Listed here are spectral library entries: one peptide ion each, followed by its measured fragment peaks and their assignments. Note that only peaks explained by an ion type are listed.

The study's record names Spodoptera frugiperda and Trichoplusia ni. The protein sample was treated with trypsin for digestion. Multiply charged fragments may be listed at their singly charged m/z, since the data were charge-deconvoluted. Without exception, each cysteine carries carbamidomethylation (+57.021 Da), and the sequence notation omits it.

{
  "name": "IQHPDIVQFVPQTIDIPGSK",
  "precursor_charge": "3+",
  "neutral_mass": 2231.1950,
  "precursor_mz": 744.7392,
  "Mz": [110.072, 120.081, 129.102, 147.113, 327.166, 379.208, 388.220, 501.303, 555.277, 591.286, 616.330, 668.361, 704.373, 803.442, 830.462, 931.502, 1037.555, 1055.574, 1078.573],
  "i": [53, 100, 22, 22, 16, 25, 91, 23, 33, 13, 14, 14, 24, 35, 25, 67, 19, 90, 36],
  "ann": ["imm H", "imm F", "y1-H2O", "y1", "internal-PQT", "b3", "y4", "y5", "internal-PQTID", "b5", "y6", "internal-PQTIDI", "b6", "b7", "y8", "b8", "y10-H2O", "y10", "b9"]
}
P(correct): 99%

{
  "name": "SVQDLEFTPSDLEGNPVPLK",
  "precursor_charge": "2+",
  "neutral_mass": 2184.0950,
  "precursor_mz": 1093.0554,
  "Mz": [120.081, 129.102, 130.087, 147.113, 159.113, 183.149, 187.108, 201.124, 211.144, 228.135, 229.118, 243.133, 244.093, 260.197, 298.140, 300.120, 315.166, 340.151, 343.162, 357.250, 358.160, 390.200, 412.182, 430.194, 486.216, 542.246, 543.272, 553.371, 654.309, 672.316, 724.436, 966.561, 1265.671, 1366.721, 1513.790, 1642.826],
  "i": [26, 16, 10, 24, 27, 13, 20, 12, 11, 11, 15, 14, 62, 7, 9, 6, 13, 9, 9, 83, 11, 8, 10, 39, 12, 9, 9, 38, 9, 9, 15, 10, 100, 34, 26, 12],
  "ann": ["imm F", "y1-H2O", "y1-NH3", "y1", "a2", "internal-PL-CO", "b2", "internal-DL-CO", "internal-PL", "internal-VQ", "internal-DL", "internal-LE", "internal-QD", "y2", "b3-NH3", "internal-PSD", "b3", "internal-DLE-H2O", "internal-VQD", "y3", "internal-DLE", "internal-LEF", "b4-H2O", "b4", "internal-QDLE", "internal-PSDLE", "b5", "y5", "b6-H2O", "b6", "y7", "y9", "y12", "y13", "y14", "y15"]
}
P(correct): 99%